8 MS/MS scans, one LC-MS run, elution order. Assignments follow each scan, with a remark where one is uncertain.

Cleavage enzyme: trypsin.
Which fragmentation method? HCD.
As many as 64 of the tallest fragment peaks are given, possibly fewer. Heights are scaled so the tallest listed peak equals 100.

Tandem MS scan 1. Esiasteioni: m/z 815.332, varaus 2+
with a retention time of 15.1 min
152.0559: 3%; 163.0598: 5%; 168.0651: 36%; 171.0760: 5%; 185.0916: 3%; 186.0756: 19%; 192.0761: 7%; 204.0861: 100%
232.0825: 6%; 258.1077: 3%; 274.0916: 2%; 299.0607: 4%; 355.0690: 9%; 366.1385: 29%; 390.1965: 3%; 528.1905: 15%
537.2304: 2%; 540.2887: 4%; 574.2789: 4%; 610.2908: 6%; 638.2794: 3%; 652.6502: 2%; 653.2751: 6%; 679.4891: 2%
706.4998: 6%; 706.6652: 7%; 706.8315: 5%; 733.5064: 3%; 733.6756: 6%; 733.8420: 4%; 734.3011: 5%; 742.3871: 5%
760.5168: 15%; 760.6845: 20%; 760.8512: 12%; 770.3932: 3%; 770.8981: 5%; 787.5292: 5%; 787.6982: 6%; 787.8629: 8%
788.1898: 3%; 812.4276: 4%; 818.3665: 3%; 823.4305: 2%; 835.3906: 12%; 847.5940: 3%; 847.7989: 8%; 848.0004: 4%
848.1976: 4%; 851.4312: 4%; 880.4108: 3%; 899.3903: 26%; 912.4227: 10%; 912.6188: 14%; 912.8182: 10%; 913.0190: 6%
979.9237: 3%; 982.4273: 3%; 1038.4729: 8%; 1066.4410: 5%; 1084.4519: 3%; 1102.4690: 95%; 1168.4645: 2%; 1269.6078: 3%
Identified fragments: 390.1965 y3 +NEK | 537.2304 y4 +M[Oxidation] | 638.2794 y5 +T | 574.2789 y5-CH4SO | 168.0651 ox HexNAc-2H2O | 186.0756 ox HexNAc-H2O | 204.0861 ox HexNAc | 366.1385 ox HexHexNAc | 528.1905 ox Hex2HexNAc | 653.2751 Y2 2+ | 734.3011 Y3 2+ | 899.3903 Y0 | 1102.4690 Y1
Match: N[Glycan:HexNAc2Hex2]FTM[Oxidation]NEK
Conf.: 0.90
PTMs: an N-glycan of composition HexNAc2Hex2 on N1 and oxidation on M4; Residues whose order the peaks leave open: N1-F2, N5-K7

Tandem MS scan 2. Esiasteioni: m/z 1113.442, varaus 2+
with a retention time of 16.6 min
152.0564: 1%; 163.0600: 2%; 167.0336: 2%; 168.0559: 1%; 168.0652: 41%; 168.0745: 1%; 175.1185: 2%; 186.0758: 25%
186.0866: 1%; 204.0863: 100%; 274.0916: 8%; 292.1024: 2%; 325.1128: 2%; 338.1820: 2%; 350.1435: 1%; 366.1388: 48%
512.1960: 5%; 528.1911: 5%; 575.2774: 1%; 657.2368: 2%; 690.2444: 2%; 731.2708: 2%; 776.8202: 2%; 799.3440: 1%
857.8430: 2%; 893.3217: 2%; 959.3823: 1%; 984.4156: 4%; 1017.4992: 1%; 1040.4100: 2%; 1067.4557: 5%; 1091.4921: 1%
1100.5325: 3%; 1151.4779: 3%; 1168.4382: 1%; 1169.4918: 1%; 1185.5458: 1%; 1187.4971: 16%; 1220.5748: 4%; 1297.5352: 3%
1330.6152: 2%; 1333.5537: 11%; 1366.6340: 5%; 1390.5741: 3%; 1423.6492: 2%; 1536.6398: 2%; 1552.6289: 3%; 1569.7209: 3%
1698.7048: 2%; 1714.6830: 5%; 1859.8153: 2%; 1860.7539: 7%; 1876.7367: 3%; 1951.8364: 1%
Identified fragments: 175.1185 y1 +R | 338.1820 y2 +Y | 799.3440 y6 | 186.0866 b2 +NA | 168.0745 b2-H2O | 168.0652 ox HexNAc-2H2O | 186.0758 ox HexNAc-H2O | 204.0863 ox HexNAc | 366.1388 ox HexHexNAc | 512.1960 ox HexHexNAcFuc | 528.1911 ox Hex2HexNAc | 776.8202 Y3 2+ | 857.8430 Y4 2+ | 984.4156 Y0 | 1187.4971 Y1 | 1333.5537 Y1+Fuc | 1390.5741 Y2 | 1536.6398 Y2+Fuc | 1552.6289 Y3 | 1714.6830 Y4 | 1876.7367 Y5
Match: NASNMEYR with an N-glycan of about 1241 Da, composition not settled
Conf.: 0.90

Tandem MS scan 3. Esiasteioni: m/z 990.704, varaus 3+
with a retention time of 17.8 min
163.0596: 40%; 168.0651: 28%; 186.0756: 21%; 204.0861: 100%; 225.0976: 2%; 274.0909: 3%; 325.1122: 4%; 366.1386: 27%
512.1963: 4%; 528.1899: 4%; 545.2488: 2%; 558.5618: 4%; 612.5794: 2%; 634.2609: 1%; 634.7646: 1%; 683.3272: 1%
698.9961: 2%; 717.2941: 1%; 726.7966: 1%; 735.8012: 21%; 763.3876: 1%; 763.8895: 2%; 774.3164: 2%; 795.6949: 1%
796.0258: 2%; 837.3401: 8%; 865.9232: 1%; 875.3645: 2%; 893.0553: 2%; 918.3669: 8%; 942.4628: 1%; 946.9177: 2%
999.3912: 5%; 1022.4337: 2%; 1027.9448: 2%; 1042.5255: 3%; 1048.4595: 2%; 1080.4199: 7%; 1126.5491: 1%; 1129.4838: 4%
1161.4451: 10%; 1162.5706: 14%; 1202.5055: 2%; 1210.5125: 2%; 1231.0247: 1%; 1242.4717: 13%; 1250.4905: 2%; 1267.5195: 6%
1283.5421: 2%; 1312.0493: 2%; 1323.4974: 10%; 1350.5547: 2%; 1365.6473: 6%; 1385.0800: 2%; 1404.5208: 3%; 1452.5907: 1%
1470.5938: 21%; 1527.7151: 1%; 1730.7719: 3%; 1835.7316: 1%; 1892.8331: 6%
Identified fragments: none made
Match: unassigned

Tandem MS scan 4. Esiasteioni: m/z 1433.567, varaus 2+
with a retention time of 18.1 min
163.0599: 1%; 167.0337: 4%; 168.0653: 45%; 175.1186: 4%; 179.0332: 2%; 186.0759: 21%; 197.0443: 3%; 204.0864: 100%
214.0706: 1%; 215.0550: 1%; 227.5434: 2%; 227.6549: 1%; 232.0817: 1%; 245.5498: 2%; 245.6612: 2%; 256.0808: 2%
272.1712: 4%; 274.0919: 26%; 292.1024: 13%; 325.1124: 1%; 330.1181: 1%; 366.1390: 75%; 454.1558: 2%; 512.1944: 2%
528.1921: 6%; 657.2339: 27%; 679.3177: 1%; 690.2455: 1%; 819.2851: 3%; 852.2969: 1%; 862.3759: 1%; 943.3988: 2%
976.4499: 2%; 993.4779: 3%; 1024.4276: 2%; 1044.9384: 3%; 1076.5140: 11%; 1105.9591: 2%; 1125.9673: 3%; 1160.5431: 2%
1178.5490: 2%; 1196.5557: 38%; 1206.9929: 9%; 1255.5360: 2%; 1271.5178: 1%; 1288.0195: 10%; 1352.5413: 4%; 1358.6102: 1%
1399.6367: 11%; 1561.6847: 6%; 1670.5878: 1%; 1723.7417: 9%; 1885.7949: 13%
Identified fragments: 175.1186 y1 +R | 679.3177 y6 | 168.0653 ox HexNAc-2H2O | 186.0759 ox HexNAc-H2O | 204.0864 ox HexNAc | 274.0919 ox NeuAc-H2O | 292.1024 ox NeuAc | 366.1390 ox HexHexNAc | 528.1921 ox Hex2HexNAc | 657.2339 ox HexHexNAcNeuAc | 862.3759 Y4 2+ | 943.3988 Y5 2+ | 993.4779 Y0 | 1196.5557 Y1 | 1399.6367 Y2 | 1561.6847 Y3 | 1723.7417 Y4 | 1885.7949 Y5
Match: SINC[Carbamidomethyl]SGVTR, glycosylated (about 1873 Da of glycan, composition uncertain)
Conf.: 0.90

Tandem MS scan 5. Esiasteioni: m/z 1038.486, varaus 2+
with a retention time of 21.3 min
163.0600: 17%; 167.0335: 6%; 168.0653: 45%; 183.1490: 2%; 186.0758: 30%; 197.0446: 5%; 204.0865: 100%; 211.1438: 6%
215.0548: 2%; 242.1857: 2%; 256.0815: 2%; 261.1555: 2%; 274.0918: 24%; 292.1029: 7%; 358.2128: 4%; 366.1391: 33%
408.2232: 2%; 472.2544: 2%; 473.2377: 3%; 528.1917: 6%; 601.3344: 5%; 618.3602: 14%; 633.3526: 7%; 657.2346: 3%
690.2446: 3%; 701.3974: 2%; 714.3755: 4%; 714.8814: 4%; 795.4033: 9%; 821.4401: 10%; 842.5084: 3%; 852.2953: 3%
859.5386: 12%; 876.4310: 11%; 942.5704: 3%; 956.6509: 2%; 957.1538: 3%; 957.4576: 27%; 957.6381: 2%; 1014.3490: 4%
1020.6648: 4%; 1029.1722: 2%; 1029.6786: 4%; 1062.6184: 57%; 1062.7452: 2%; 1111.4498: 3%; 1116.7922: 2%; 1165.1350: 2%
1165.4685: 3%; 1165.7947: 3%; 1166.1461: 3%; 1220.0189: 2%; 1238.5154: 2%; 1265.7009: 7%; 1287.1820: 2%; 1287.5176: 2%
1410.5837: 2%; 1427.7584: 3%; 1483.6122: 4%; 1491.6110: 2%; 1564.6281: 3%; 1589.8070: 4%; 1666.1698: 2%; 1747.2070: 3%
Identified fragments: 261.1555 y2 +NK | 408.2232 y3 +F | 618.3602 y5 +PL | 242.1857 b2 +LK | 601.3344 y5-NH3 | 168.0653 ox HexNAc-2H2O | 186.0758 ox HexNAc-H2O | 204.0865 ox HexNAc | 366.1391 ox HexHexNAc | 528.1917 ox Hex2HexNAc | 633.3526 Y2 2+ | 714.3755 Y3 2+ | 795.4033 Y4 2+ | 859.5386 Y0 | 876.4310 Y5 2+ | 1062.6184 Y1 | 1265.7009 Y2 | 1427.7584 Y3 | 1589.8070 Y4 | 183.1490 internal PL-CO | 211.1438 internal PL | 358.2128 internal PLF | 472.2544 internal PLFN | 714.8814 Y3 2+ M+1
Match: LKPLFNK, glycosylated (about 1216 Da of glycan, composition uncertain)
Conf.: 0.90

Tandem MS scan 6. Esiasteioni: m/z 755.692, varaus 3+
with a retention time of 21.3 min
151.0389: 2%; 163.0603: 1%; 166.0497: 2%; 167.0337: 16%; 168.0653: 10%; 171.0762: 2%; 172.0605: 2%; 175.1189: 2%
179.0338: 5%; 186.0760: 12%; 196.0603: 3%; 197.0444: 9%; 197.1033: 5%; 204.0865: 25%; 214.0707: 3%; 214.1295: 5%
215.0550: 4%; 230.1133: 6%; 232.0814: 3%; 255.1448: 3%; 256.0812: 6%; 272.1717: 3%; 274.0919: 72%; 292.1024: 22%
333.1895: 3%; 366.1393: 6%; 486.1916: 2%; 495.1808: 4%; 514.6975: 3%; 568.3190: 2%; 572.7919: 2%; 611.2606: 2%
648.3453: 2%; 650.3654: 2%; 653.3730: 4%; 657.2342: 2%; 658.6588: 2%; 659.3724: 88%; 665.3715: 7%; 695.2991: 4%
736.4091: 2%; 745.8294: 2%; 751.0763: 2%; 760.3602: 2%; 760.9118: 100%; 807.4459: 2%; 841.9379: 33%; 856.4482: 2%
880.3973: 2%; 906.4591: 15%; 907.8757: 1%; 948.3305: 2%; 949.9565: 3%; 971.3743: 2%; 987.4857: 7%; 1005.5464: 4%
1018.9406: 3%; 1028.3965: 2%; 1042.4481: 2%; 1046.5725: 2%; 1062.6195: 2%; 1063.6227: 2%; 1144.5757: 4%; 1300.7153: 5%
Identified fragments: 175.1189 y1 +R | 272.1717 y2 +P | 568.3190 y5 +PAQ | 665.3715 y6 +P | 333.1895 y6 2+ | 736.4091 y7 +A | 807.4459 y8 +A | 1005.5464 y10 +PT | 214.1295 b2 +GR | 653.3730 b7 | 1046.5725 b11 | 255.1448 y2-NH3 | 648.3453 y6-NH3 | 197.1033 b2-NH3 | 168.0653 ox HexNAc-2H2O | 186.0760 ox HexNAc-H2O | 204.0865 ox HexNAc | 274.0919 ox NeuAc-H2O | 292.1024 ox NeuAc | 366.1393 ox HexHexNAc | 657.2342 ox HexHexNAcNeuAc | 659.3724 Y0 2+ | 760.9118 Y1 2+
Match: GRVPT[Glycan:O-HexNAc1Hex1NeuAc2]AAPPAQPR
Conf.: 0.90
PTMs: O-linked sugar of composition HexNAc1Hex1NeuAc2 on T5; Residues whose order the peaks leave open: G1-R2, P4-T5, P9-Q11

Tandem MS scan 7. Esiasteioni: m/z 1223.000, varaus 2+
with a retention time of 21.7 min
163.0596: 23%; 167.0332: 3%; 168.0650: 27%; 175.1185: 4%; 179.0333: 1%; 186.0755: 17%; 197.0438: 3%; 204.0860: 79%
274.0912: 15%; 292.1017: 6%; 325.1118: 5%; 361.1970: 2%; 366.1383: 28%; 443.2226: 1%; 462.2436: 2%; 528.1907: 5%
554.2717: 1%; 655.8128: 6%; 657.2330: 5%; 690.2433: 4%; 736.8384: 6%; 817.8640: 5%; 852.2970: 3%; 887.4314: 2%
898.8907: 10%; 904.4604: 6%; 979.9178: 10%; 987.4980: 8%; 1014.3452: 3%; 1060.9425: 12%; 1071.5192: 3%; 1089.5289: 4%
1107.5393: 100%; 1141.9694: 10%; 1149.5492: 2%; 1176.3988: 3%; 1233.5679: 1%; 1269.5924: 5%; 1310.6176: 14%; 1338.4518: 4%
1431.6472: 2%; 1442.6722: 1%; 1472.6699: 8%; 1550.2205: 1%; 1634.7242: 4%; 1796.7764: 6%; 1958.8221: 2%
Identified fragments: 175.1185 y1 +R | 361.1970 y2 +W | 462.2436 y3 +T | 443.2226 b5 | 168.0650 ox HexNAc-2H2O | 186.0755 ox HexNAc-H2O | 204.0860 ox HexNAc | 366.1383 ox HexHexNAc | 528.1907 ox Hex2HexNAc | 554.2717 Y1 2+ | 655.8128 Y2 2+ | 736.8384 Y3 2+ | 817.8640 Y4 2+ | 898.8907 Y5 2+ | 904.4604 Y0 | 1107.5393 Y1 | 1310.6176 Y2 | 1472.6699 Y3 | 1634.7242 Y4 | 1796.7764 Y5
Match: GASNLTWR, glycosylated (about 1541 Da of glycan, composition uncertain)
Conf.: 0.90

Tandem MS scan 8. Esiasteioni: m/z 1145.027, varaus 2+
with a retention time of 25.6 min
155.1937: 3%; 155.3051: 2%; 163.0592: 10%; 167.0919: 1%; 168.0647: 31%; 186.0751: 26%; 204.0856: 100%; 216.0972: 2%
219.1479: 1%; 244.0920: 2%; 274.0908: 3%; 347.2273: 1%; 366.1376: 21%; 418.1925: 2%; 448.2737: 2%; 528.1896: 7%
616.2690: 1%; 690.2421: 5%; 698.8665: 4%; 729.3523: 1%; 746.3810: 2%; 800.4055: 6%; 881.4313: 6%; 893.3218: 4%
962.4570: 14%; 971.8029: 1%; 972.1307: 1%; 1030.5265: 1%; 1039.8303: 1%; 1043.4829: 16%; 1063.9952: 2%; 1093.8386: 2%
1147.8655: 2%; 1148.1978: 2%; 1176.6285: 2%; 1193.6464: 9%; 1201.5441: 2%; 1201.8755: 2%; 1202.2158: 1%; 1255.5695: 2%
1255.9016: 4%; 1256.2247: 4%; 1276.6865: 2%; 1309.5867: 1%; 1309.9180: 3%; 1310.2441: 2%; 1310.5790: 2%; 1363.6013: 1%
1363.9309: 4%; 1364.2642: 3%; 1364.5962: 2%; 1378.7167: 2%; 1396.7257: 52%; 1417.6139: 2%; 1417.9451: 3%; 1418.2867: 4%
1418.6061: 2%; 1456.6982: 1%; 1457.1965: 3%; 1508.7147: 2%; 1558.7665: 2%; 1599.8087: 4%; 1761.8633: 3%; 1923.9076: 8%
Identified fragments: 347.2273 y3 +TVK | 448.2737 y4 +T | 746.3810 b7 | 616.2690 b6-NH3 | 729.3523 b7-NH3 | 1030.5265 b10-NH3 | 219.1479 a2 | 168.0647 ox HexNAc-2H2O | 186.0751 ox HexNAc-H2O | 204.0856 ox HexNAc | 366.1376 ox HexHexNAc | 528.1896 ox Hex2HexNAc | 698.8665 Y1 2+ | 800.4055 Y2 2+ | 881.4313 Y3 2+ | 962.4570 Y4 2+ | 1043.4829 Y5 2+ | 1193.6464 Y0 | 1396.7257 Y1 | 1599.8087 Y2 | 1761.8633 Y3 | 1923.9076 Y4 | 216.0972 internal SQ
Match: VFGSQNLTTVK, glycosylated (about 1095 Da of glycan, composition uncertain)
Conf.: 0.90